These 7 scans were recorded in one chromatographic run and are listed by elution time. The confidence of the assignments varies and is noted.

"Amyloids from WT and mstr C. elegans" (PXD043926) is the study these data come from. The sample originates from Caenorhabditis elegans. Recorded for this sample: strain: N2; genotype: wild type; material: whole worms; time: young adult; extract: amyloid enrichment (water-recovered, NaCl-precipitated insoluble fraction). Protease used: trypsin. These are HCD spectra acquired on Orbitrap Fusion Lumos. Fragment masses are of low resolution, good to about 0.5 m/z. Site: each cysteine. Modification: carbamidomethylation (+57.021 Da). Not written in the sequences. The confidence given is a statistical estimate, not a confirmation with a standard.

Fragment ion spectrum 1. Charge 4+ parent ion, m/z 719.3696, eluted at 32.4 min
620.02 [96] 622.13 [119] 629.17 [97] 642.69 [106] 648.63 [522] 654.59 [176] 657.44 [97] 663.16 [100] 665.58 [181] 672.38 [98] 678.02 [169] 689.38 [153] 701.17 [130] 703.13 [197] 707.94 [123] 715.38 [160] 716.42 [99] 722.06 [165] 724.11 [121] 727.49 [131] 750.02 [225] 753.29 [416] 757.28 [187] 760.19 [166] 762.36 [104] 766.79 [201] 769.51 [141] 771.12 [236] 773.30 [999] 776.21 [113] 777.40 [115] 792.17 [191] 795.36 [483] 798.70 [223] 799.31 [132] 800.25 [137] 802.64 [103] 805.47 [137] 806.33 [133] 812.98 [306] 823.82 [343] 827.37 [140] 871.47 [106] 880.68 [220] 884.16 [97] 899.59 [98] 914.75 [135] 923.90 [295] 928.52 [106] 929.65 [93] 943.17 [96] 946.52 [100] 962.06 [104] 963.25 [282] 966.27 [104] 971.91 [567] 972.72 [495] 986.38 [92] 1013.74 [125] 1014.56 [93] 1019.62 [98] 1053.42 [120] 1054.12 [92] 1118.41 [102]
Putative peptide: AASLALLEYPSLNSTTDEKMENVIHK (0.90)
Theoretical neutral mass: 2873.4481 Da
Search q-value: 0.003
Protein's organism: Caenorhabditis elegans
Ion assignments:
620.02 [96][n/a] 622.13 [119][n/a] 629.17 [97][n/a] 642.69 [106][n/a] 648.63 [522][y17^3+] 654.59 [176][n/a] 657.44 [97][n/a] 663.16 [100][n/a] 665.58 [181][n/a] 672.38 [98][b13^2+ or y11^2+] 678.02 [169][n/a] 689.38 [153][n/a] 701.17 [130][n/a] 703.13 [197][n/a] 707.94 [123][n/a] 715.38 [160][n/a] 716.42 [99][n/a] 722.06 [165][n/a] 724.11 [121][n/a] 727.49 [131][n/a] 750.02 [225][n/a] 753.29 [416][n/a] 757.28 [187][n/a] 760.19 [166][n/a] 762.36 [104][n/a] 766.79 [201][n/a] 769.51 [141][b8] 771.12 [236][n/a] 773.30 [999][n/a] 776.21 [113][n/a] 777.40 [115][n/a] 792.17 [191][n/a] 795.36 [483][n/a] 798.70 [223][n/a] 799.31 [132][n/a] 800.25 [137][n/a] 802.64 [103][n/a] 805.47 [137][n/a] 806.33 [133][n/a] 812.98 [306][n/a] 823.82 [343][y14^2+] 827.37 [140][n/a] 871.47 [106][n/a] 880.68 [220][n/a] 884.16 [97][n/a] 899.59 [98][n/a] 914.75 [135][n/a] 923.90 [295][n/a] 928.52 [106][n/a] 929.65 [93][n/a] 943.17 [96][n/a] 946.52 [100][n/a] 962.06 [104][n/a] 963.25 [282][n/a] 966.27 [104][n/a] 971.91 [567][y17^2+] 972.72 [495][n/a] 986.38 [92][n/a] 1013.74 [125][n/a] 1014.56 [93][n/a] 1019.62 [98][n/a] 1053.42 [120][n/a] 1054.12 [92][n/a] 1118.41 [102][n/a]

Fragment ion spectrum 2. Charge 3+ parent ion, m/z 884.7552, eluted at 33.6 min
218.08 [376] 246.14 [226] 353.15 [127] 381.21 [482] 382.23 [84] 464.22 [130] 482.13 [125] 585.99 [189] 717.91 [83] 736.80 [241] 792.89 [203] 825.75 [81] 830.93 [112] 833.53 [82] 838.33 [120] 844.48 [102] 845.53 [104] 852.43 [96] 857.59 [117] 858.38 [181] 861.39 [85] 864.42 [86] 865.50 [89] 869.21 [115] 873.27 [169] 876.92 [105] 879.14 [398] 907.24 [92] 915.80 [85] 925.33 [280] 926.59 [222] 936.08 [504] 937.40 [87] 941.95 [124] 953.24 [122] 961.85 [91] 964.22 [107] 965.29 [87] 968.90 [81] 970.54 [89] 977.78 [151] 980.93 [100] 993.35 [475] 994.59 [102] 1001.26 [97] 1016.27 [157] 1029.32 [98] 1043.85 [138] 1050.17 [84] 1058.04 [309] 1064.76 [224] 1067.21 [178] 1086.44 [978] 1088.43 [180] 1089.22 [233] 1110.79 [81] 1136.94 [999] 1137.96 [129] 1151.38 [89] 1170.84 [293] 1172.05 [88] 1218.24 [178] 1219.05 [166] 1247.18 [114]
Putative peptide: CGYTGEDGVEISVDPTKAEQLVER (0.90)
Theoretical neutral mass: 2651.2385 Da
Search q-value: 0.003
Protein's organism: Caenorhabditis elegans
Ion assignments:
218.08 [376][b2] 246.14 [226][n/a] 353.15 [127][a3] 381.21 [482][b3] 382.23 [84][b3 13C] 464.22 [130][b4-18] 482.13 [125][b4] 585.99 [189][y10^2+] 717.91 [83][n/a] 736.80 [241][y13^2+] 792.89 [203][y14^2+] 825.75 [81][n/a] 830.93 [112][n/a] 833.53 [82][n/a] 838.33 [120][n/a] 844.48 [102][y7] 845.53 [104][n/a] 852.43 [96][n/a] 857.59 [117][y15^2+] 858.38 [181][n/a] 861.39 [85][n/a] 864.42 [86][n/a] 865.50 [89][n/a] 869.21 [115][n/a] 873.27 [169][n/a] 876.92 [105][n/a] 879.14 [398][prec-18^3+] 907.24 [92][y16^2+] 915.80 [85][n/a] 925.33 [280][n/a] 926.59 [222][n/a] 936.08 [504][n/a] 937.40 [87][n/a] 941.95 [124][n/a] 953.24 [122][n/a] 961.85 [91][n/a] 964.22 [107][n/a] 965.29 [87][n/a] 968.90 [81][n/a] 970.54 [89][n/a] 977.78 [151][n/a] 980.93 [100][n/a] 993.35 [475][y18^2+] 994.59 [102][n/a] 1001.26 [97][n/a] 1016.27 [157][n/a] 1029.32 [98][n/a] 1043.85 [138][n/a] 1050.17 [84][n/a] 1058.04 [309][n/a] 1064.76 [224][n/a] 1067.21 [178][n/a] 1086.44 [978][y20^2+] 1088.43 [180][n/a] 1089.22 [233][n/a] 1110.79 [81][n/a] 1136.94 [999][y21^2+] 1137.96 [129][n/a] 1151.38 [89][n/a] 1170.84 [293][y10] 1172.05 [88][n/a] 1218.24 [178][y22^2+] 1219.05 [166][n/a] 1247.18 [114][n/a]

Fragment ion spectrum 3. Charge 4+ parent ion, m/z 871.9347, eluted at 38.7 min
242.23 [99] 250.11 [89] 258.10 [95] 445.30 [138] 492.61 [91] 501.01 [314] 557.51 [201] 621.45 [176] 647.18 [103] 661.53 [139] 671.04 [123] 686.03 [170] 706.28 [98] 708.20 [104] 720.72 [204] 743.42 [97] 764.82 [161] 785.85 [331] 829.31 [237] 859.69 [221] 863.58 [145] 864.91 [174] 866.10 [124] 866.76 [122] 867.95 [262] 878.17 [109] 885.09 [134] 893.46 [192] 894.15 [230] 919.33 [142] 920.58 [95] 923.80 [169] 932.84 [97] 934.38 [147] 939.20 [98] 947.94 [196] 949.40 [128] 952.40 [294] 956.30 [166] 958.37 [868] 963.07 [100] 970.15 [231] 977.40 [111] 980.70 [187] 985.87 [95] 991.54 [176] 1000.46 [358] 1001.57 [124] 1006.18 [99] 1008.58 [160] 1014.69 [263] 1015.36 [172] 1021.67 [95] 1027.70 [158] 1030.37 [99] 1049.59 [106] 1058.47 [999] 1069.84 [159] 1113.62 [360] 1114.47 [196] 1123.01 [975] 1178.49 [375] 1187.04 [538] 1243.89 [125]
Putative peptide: NYQHEAEQLQESLEEEIEGKNEILRQLSK (0.90)
Theoretical neutral mass: 3483.7118 Da
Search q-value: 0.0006
Protein's organism: Caenorhabditis elegans
Ion assignments:
242.23 [99][n/a] 250.11 [89][a2] 258.10 [95][n/a] 445.30 [138][n/a] 492.61 [91][n/a] 501.01 [314][b8^2+] 557.51 [201][b9^2+] 621.45 [176][b10^2+] 647.18 [103][n/a] 661.53 [139][n/a] 671.04 [123][n/a] 686.03 [170][b11^2+] 706.28 [98][n/a] 708.20 [104][y12^2+] 720.72 [204][n/a] 743.42 [97][b6] 764.82 [161][n/a] 785.85 [331][b13^2+] 829.31 [237][y14^2+ or y21^3+] 859.69 [221][n/a] 863.58 [145][n/a] 864.91 [174][n/a] 866.10 [124][n/a] 866.76 [122][n/a] 867.95 [262][n/a] 878.17 [109][n/a] 885.09 [134][n/a] 893.46 [192][y15^2+] 894.15 [230][n/a] 919.33 [142][n/a] 920.58 [95][n/a] 923.80 [169][n/a] 932.84 [97][n/a] 934.38 [147][n/a] 939.20 [98][n/a] 947.94 [196][n/a] 949.40 [128][n/a] 952.40 [294][b24^3+] 956.30 [166][n/a] 958.37 [868][y16^2+] 963.07 [100][n/a] 970.15 [231][n/a] 977.40 [111][n/a] 980.70 [187][n/a] 985.87 [95][n/a] 991.54 [176][n/a] 1000.46 [358][b8] 1001.57 [124][b8 13C] 1006.18 [99][n/a] 1008.58 [160][n/a] 1014.69 [263][y17^2+] 1015.36 [172][n/a] 1021.67 [95][n/a] 1027.70 [158][n/a] 1030.37 [99][n/a] 1049.59 [106][n/a] 1058.47 [999][y18^2+] 1069.84 [159][n/a] 1113.62 [360][b9 or b28^3+] 1114.47 [196][n/a] 1123.01 [975][y19^2+] 1178.49 [375][n/a] 1187.04 [538][y20^2+] 1243.89 [125][n/a]

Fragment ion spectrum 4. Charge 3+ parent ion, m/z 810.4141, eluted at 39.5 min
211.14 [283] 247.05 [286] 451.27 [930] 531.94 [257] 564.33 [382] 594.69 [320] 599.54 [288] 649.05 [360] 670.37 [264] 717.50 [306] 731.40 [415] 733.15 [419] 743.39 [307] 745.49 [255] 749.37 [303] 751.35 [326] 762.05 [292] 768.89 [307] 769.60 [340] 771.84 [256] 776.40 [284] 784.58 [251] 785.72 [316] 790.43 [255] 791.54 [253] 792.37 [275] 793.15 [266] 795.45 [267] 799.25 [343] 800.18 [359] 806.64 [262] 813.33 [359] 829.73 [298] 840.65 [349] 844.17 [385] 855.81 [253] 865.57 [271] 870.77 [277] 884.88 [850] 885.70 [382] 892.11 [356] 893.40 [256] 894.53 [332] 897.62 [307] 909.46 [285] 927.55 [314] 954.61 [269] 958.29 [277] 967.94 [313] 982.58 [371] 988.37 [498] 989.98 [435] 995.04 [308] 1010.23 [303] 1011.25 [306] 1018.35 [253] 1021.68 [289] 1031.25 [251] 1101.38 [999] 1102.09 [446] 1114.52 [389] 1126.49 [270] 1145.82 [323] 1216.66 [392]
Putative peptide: VQAEYGRLDALVNCAGIAYAFK (0.90)
Theoretical neutral mass: 2428.2209 Da
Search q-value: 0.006
Protein's organism: Caenorhabditis elegans
Ion assignments:
211.14 [283][b2-17] 247.05 [286][n/a] 451.27 [930][n/a] 531.94 [257][n/a] 564.33 [382][n/a] 594.69 [320][n/a] 599.54 [288][y5] 649.05 [360][n/a] 670.37 [264][n/a] 717.50 [306][n/a] 731.40 [415][n/a] 733.15 [419][n/a] 743.39 [307][n/a] 745.49 [255][n/a] 749.37 [303][n/a] 751.35 [326][n/a] 762.05 [292][n/a] 768.89 [307][n/a] 769.60 [340][y7] 771.84 [256][n/a] 776.40 [284][a7] 784.58 [251][n/a] 785.72 [316][n/a] 790.43 [255][n/a] 791.54 [253][n/a] 792.37 [275][n/a] 793.15 [266][n/a] 795.45 [267][b14^2+] 799.25 [343][n/a] 800.18 [359][n/a] 806.64 [262][n/a] 813.33 [359][y15^2+] 829.73 [298][n/a] 840.65 [349][y8] 844.17 [385][n/a] 855.81 [253][n/a] 865.57 [271][n/a] 870.77 [277][n/a] 884.88 [850][n/a] 885.70 [382][n/a] 892.11 [356][n/a] 893.40 [256][n/a] 894.53 [332][n/a] 897.62 [307][n/a] 909.46 [285][n/a] 927.55 [314][n/a] 954.61 [269][n/a] 958.29 [277][n/a] 967.94 [313][n/a] 982.58 [371][y9-18] 988.37 [498][n/a] 989.98 [435][n/a] 995.04 [308][n/a] 1010.23 [303][n/a] 1011.25 [306][n/a] 1018.35 [253][n/a] 1021.68 [289][n/a] 1031.25 [251][n/a] 1101.38 [999][n/a] 1102.09 [446][n/a] 1114.52 [389][y10] 1126.49 [270][n/a] 1145.82 [323][n/a] 1216.66 [392][b11]

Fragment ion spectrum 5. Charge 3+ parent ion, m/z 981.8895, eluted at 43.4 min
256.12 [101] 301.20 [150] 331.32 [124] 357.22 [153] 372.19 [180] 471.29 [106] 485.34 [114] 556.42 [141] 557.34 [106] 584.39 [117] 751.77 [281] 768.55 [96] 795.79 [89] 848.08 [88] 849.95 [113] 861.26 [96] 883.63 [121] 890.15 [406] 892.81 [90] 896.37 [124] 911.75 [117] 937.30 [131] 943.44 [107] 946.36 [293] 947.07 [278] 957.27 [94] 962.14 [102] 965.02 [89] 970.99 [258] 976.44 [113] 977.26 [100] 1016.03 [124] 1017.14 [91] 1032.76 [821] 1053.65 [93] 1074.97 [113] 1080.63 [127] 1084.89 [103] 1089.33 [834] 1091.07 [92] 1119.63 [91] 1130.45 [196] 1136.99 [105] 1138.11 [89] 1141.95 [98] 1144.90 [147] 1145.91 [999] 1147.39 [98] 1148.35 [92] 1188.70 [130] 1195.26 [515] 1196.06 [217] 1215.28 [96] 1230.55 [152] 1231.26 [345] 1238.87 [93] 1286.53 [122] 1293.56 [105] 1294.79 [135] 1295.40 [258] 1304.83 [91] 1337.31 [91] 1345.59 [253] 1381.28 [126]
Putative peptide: ALATQAVLLTALGNSSPVKFNTGTTGVIAK (0.90)
Theoretical neutral mass: 2942.6441 Da
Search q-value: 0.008
Protein's organism: Caenorhabditis elegans
Ion assignments:
256.12 [101][b3] 301.20 [150][n/a] 331.32 [124][y3] 357.22 [153][b4] 372.19 [180][n/a] 471.29 [106][n/a] 485.34 [114][b5] 556.42 [141][b6] 557.34 [106][n/a] 584.39 [117][n/a] 751.77 [281][n/a] 768.55 [96][b8] 795.79 [89][n/a] 848.08 [88][n/a] 849.95 [113][n/a] 861.26 [96][y17^2+] 883.63 [121][n/a] 890.15 [406][n/a] 892.81 [90][n/a] 896.37 [124][n/a] 911.75 [117][n/a] 937.30 [131][n/a] 943.44 [107][y10-18] 946.36 [293][y19^2+] 947.07 [278][n/a] 957.27 [94][n/a] 962.14 [102][n/a] 965.02 [89][n/a] 970.99 [258][n/a] 976.44 [113][n/a] 977.26 [100][n/a] 1016.03 [124][n/a] 1017.14 [91][n/a] 1032.76 [821][n/a] 1053.65 [93][b11] 1074.97 [113][n/a] 1080.63 [127][n/a] 1084.89 [103][n/a] 1089.33 [834][n/a] 1091.07 [92][n/a] 1119.63 [91][n/a] 1130.45 [196][n/a] 1136.99 [105][n/a] 1138.11 [89][n/a] 1141.95 [98][n/a] 1144.90 [147][n/a] 1145.91 [999][n/a] 1147.39 [98][n/a] 1148.35 [92][n/a] 1188.70 [130][n/a] 1195.26 [515][n/a] 1196.06 [217][n/a] 1215.28 [96][n/a] 1230.55 [152][y25^2+] 1231.26 [345][n/a] 1238.87 [93][n/a] 1286.53 [122][n/a] 1293.56 [105][n/a] 1294.79 [135][n/a] 1295.40 [258][n/a] 1304.83 [91][n/a] 1337.31 [91][n/a] 1345.59 [253][n/a] 1381.28 [126][n/a]

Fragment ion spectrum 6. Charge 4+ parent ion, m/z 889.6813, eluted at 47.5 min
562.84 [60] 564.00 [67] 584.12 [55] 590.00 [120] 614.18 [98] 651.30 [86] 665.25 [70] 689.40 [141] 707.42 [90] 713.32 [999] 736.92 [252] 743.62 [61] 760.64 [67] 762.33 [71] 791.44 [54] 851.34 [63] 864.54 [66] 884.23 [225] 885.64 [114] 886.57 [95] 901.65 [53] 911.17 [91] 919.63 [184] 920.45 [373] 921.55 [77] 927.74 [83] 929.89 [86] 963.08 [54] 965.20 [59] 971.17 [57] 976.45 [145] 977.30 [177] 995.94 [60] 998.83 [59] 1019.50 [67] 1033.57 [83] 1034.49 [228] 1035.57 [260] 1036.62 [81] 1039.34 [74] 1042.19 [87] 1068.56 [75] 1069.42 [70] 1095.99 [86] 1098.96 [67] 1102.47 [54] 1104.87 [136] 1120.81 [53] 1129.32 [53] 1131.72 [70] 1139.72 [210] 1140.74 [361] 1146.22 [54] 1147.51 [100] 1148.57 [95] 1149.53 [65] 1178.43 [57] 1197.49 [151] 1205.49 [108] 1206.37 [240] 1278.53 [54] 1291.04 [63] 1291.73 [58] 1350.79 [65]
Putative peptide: QRPREEQAEPDGEEDALNAAAMLGIQAEEFLK (0.90)
Theoretical neutral mass: 3554.6947 Da
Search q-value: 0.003
Protein's organism: Caenorhabditis elegans
Ion assignments:
562.84 [60][b9^2+] 564.00 [67][n/a] 584.12 [55][n/a] 590.00 [120][n/a] 614.18 [98][n/a] 651.30 [86][n/a] 665.25 [70][y5] 689.40 [141][n/a] 707.42 [90][n/a] 713.32 [999][n/a] 736.92 [252][n/a] 743.62 [61][n/a] 760.64 [67][n/a] 762.33 [71][n/a] 791.44 [54][n/a] 851.34 [63][n/a] 864.54 [66][y7] 884.23 [225][n/a] 885.64 [114][n/a] 886.57 [95][n/a] 901.65 [53][n/a] 911.17 [91][n/a] 919.63 [184][b16^2+] 920.45 [373][n/a] 921.55 [77][n/a] 927.74 [83][n/a] 929.89 [86][n/a] 963.08 [54][n/a] 965.20 [59][n/a] 971.17 [57][n/a] 976.45 [145][n/a] 977.30 [177][y8 or b8-18] 995.94 [60][n/a] 998.83 [59][n/a] 1019.50 [67][n/a] 1033.57 [83][n/a] 1034.49 [228][y9] 1035.57 [260][n/a] 1036.62 [81][n/a] 1039.34 [74][n/a] 1042.19 [87][n/a] 1068.56 [75][b19^2+] 1069.42 [70][n/a] 1095.99 [86][n/a] 1098.96 [67][n/a] 1102.47 [54][n/a] 1104.87 [136][n/a] 1120.81 [53][n/a] 1129.32 [53][n/a] 1131.72 [70][n/a] 1139.72 [210][b21^2+] 1140.74 [361][n/a] 1146.22 [54][n/a] 1147.51 [100][y10] 1148.57 [95][n/a] 1149.53 [65][n/a] 1178.43 [57][n/a] 1197.49 [151][n/a] 1205.49 [108][b22^2+] 1206.37 [240][n/a] 1278.53 [54][y11] 1291.04 [63][n/a] 1291.73 [58][n/a] 1350.79 [65][n/a]

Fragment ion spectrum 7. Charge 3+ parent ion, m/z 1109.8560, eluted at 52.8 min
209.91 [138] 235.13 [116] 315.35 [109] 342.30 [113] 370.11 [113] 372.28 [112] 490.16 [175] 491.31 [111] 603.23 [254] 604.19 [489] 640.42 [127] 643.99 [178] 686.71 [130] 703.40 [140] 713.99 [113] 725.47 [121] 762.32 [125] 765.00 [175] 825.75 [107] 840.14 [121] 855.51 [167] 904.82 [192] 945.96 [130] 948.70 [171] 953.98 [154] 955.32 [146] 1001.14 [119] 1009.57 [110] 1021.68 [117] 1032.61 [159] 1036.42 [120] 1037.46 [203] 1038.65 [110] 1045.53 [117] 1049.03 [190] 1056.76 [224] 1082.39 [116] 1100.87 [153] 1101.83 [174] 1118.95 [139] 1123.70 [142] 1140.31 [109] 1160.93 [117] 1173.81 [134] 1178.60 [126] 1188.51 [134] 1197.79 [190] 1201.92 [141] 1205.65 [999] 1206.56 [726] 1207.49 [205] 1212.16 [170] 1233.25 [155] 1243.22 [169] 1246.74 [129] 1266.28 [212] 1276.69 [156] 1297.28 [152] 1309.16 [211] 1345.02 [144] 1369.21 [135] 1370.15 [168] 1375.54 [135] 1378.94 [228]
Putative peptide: YAIQQDFGICTLDVAYTYPEDEGVYQLR (0.60)
Ion assignments:
209.91 [138][n/a] 235.13 [116][b2] 315.35 [109][n/a] 342.30 [113][n/a] 370.11 [113][n/a] 372.28 [112][n/a] 490.16 [175][n/a] 491.31 [111][n/a] 603.23 [254][n/a] 604.19 [489][b5] 640.42 [127][n/a] 643.99 [178][n/a] 686.71 [130][n/a] 703.40 [140][n/a] 713.99 [113][n/a] 725.47 [121][n/a] 762.32 [125][n/a] 765.00 [175][n/a] 825.75 [107][n/a] 840.14 [121][n/a] 855.51 [167][n/a] 904.82 [192][n/a] 945.96 [130][n/a] 948.70 [171][n/a] 953.98 [154][n/a] 955.32 [146][n/a] 1001.14 [119][n/a] 1009.57 [110][n/a] 1021.68 [117][n/a] 1032.61 [159][n/a] 1036.42 [120][b9] 1037.46 [203][n/a] 1038.65 [110][n/a] 1045.53 [117][n/a] 1049.03 [190][n/a] 1056.76 [224][n/a] 1082.39 [116][n/a] 1100.87 [153][n/a] 1101.83 [174][n/a] 1118.95 [139][n/a] 1123.70 [142][n/a] 1140.31 [109][n/a] 1160.93 [117][n/a] 1173.81 [134][n/a] 1178.60 [126][b10-18] 1188.51 [134][y10-17] 1197.79 [190][n/a] 1201.92 [141][n/a] 1205.65 [999][y10] 1206.56 [726][y10 13C] 1207.49 [205][n/a] 1212.16 [170][n/a] 1233.25 [155][n/a] 1243.22 [169][n/a] 1246.74 [129][n/a] 1266.28 [212][n/a] 1276.69 [156][n/a] 1297.28 [152][b22^2+] 1309.16 [211][n/a] 1345.02 [144][n/a] 1369.21 [135][n/a] 1370.15 [168][n/a] 1375.54 [135][n/a] 1378.94 [228][n/a]